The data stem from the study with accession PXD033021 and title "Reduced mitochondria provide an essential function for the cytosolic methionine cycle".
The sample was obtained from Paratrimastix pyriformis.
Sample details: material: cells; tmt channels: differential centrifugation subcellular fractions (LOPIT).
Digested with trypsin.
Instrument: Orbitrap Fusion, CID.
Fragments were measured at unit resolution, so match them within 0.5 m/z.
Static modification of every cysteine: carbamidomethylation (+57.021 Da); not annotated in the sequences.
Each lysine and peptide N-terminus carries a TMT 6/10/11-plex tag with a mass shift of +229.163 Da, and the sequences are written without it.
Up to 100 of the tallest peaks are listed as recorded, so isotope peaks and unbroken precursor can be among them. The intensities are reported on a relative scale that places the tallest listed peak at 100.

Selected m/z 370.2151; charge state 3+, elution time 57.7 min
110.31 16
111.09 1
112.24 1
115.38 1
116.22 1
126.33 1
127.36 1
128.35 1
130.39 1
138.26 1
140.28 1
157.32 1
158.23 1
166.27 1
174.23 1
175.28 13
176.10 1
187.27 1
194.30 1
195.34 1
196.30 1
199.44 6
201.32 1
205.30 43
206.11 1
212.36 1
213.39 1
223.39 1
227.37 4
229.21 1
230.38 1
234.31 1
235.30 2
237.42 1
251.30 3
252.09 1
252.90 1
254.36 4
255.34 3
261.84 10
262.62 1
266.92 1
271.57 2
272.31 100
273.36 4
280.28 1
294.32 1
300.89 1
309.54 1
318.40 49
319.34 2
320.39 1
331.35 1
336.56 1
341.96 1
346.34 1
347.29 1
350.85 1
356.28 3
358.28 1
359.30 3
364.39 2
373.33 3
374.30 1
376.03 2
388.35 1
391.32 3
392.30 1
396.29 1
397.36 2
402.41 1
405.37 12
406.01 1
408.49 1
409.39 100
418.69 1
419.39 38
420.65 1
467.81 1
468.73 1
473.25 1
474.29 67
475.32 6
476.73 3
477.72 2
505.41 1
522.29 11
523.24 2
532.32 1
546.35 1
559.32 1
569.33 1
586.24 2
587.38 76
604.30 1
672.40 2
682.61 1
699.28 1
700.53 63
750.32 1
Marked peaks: 110.31 -> immonium H, 175.28 -> y1, 205.30 -> y3++, 261.84 -> y4++, 272.31 -> y2, 318.40 -> y5++, 359.30 -> b1, 391.32 -> y3-H2O, 392.30 -> y3-H2O 13C, 409.39 -> y3, 419.39 -> b5++, 474.29 -> b2, 475.32 -> b2 13C, 522.29 -> y4, 523.24 -> y4 13C, 587.38 -> b3, 700.53 -> b4
Assignment: EDLLHPR 0.99
PTMs: only the fixed ones
Formula: C46[13C]4H82N13[15N]O14
Calculated monoisotopic mass: 1107.6239 Da
Precursor error: -0.4 ppm
Backbone bonds with an ion: 6 of 6
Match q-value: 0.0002
Protein match: 40S ribosomal protein S27 (PAPYR_833, A0ABQ8UUK6)
Residues: 9-15
Organism: Paratrimastix pyriformis
Observed mass: 1107.623 Da
Residues whose order the peaks leave open: none